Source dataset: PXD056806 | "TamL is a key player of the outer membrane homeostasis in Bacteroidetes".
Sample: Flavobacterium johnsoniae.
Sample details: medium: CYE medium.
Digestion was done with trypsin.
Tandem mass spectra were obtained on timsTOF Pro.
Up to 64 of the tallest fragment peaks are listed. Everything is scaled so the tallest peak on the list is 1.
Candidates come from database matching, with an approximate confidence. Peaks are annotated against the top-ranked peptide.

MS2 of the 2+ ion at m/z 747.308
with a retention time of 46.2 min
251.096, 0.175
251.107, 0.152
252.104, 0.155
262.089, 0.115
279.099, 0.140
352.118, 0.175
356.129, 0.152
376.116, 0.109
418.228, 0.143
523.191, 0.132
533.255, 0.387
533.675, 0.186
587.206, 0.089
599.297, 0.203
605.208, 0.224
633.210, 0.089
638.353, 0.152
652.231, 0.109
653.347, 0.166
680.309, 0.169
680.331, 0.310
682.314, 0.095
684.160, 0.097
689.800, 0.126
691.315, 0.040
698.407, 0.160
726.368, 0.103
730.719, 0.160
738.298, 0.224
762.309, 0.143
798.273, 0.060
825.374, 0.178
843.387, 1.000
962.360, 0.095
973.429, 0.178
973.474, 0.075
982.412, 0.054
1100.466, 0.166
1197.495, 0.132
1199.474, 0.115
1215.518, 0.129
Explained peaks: {"418.228": "y4", "533.255": "y5", "680.331": "y6", "843.387": "y7", "1215.518": "y10", "689.800": "y11++", "279.099": "b2", "825.374": "y7-H2O", "1197.495": "y10-H2O", "376.116": "b3-H2O", "633.210": "b5-H2O", "251.107": "a2", "738.298": "prec-H2O++"}
Sequences that fit:
1. DYDQEYFDGDVK, 99%
Elemental formula: C66H88N14O26
Share of listed intensity explained: 45%
Bond coverage: 6 of 11
Order taken from the database: D3-E5, G9-K12